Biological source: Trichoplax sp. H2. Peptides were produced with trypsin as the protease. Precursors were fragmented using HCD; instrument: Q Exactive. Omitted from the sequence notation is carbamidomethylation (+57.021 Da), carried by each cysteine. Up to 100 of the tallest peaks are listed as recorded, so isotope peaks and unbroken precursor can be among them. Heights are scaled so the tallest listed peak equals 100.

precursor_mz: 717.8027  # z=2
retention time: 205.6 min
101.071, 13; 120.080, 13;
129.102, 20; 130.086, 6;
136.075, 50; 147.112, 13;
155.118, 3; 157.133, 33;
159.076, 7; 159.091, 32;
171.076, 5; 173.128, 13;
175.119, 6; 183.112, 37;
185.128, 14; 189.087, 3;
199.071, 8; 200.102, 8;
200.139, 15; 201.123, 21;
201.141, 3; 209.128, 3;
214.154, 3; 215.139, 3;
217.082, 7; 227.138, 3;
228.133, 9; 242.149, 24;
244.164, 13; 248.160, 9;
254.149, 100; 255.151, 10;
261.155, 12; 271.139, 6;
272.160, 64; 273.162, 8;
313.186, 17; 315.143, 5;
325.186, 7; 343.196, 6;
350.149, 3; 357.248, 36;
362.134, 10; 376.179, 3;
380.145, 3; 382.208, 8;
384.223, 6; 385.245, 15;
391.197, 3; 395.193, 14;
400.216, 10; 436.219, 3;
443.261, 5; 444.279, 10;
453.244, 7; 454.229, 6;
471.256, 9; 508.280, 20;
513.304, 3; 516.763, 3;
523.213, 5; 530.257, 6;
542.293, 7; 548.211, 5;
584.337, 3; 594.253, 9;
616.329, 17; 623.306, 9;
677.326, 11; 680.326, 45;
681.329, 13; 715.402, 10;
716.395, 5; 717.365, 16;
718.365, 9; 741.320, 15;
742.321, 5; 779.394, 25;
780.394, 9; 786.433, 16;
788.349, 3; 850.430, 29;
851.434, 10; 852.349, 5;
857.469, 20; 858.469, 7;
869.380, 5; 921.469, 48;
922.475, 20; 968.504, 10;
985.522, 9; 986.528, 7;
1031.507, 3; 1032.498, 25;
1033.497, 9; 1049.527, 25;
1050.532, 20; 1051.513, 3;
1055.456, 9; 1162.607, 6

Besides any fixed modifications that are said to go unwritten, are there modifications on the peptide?
Yes. The peptide carries the following: oxidation on M8.

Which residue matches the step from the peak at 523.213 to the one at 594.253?
The gap is 71.040, which matches alanine (A), residue mass 71.037.

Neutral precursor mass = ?
It comes to 1433.591 Da, via (m/z − 1.00728) × 2.

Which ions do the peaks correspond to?
imm(Y)	136.08
imm(W)	159.09
y1-H2O	129.10
y7	741.32
imm(Q)	101.07
y1	147.11
imm(F)	120.08
y3	261.16
y7-CH4SO	677.33
b3-H2O	362.13
y6	594.25
y9	1055.46
b2-H2O	199.07
b2	217.08
y1-NH3	130.09
y6-CH4SO	530.26
y8-NH3	852.35
y8	869.38
y7 isotope	742.32
b4-H2O	548.21
y5	523.21
b3	380.15
a2	189.09
y4	376.18

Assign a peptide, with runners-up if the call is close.
ESYWQFAM[Oxidation]DGGK, firm, 99%
Likely co-fragmented peptide: ISAIQAAVGDLM[Oxidation]TK, 2+, precursor 717.39. Ions: b2 201.12, y2 248.16, b3 272.16, b4 385.25, y3 395.19, y4 508.28, b5 513.30, b6 584.34, y5 623.31, y6 680.33, y7 779.39, y8 850.43, y9 921.47, y10 1049.53, y11 1162.61